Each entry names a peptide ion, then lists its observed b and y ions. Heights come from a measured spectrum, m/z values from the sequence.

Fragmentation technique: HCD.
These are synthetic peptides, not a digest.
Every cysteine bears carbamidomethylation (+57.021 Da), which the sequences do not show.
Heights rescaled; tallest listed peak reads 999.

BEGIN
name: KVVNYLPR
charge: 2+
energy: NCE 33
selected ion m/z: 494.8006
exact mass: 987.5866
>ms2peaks
175.119;118 = y1
228.171;75 = b2
272.172;111 = y2
327.239;29 = b3
385.256;59 = y3
548.319;135 = y4
604.345;12 = b5
662.362;332 = y5
717.429;10 = b6
761.430;999 = y6
860.499;507 = y7
END

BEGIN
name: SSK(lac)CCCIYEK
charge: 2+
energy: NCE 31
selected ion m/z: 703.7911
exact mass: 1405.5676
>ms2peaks
147.113;851 = y1
175.071;258 = b2
276.155;483 = y2
375.187;396 = b3
439.219;999 = y3
552.303;238 = y4
630.738;19 = b9++
660.275;8 = y9++
END

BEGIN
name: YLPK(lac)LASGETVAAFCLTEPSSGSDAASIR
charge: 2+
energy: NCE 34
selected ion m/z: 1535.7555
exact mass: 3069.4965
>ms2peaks
175.119;124 = y1
277.155;53 = b2
288.203;41 = y2
375.235;69 = y3
446.272;39 = y4
517.309;351 = y5
574.324;95 = b4
632.336;31 = y6
687.408;60 = b5
719.368;39 = y7
758.445;57 = b6
776.390;55 = y8
863.422;87 = y9
950.454;44 = y10
1047.506;999 = y11
1176.549;189 = y12
1277.597;200 = y13
1390.681;116 = y14
END

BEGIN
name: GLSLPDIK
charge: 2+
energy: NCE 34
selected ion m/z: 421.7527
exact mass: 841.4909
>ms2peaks
147.113;380 = y1
171.113;279 = b2
258.145;170 = b3
260.197;941 = y2
375.224;109 = y3
472.277;999 = y4
585.361;73 = y5
672.393;348 = y6
END

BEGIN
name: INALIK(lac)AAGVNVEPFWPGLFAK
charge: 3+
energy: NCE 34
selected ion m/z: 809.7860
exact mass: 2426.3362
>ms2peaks
147.113;41 = y1
183.113;28 = y3++
218.150;56 = y2
228.134;239 = b2
268.166;118 = y5++
299.171;438 = b3
363.231;15 = b6++
365.218;111 = y3
398.750;13 = b7++
412.255;285 = b4
434.269;15 = b8++
462.779;18 = b9++
478.302;31 = y4
525.340;63 = b5
531.792;61 = y9++
535.324;52 = y5
596.313;15 = y10++
632.377;999 = y6
725.456;90 = b6
796.493;74 = b7
818.456;279 = y7
867.530;53 = b8
924.551;83 = b9
965.524;79 = y8
1023.620;56 = b10
1062.577;599 = y9
1137.663;26 = b11
1191.620;98 = y10
1236.731;12 = b12
1290.688;26 = y11
1404.731;26 = y12
1560.821;7 = y14
END

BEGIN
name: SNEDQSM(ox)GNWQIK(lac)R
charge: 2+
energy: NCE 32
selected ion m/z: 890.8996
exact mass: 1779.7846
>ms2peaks
175.119;999 = y1
202.082;755 = b2
331.125;337 = b3
375.235;739 = y2
446.152;125 = b4
488.319;680 = y3
574.210;36 = b5
616.378;587 = y4
668.327;90 = y10++
802.457;481 = y5
865.299;28 = b8
916.500;239 = y6
973.521;959 = y7
979.342;92 = b9
1120.557;450 = y8
1165.422;10 = b10
1207.589;324 = y9
1335.647;151 = y10
1450.674;117 = y11
END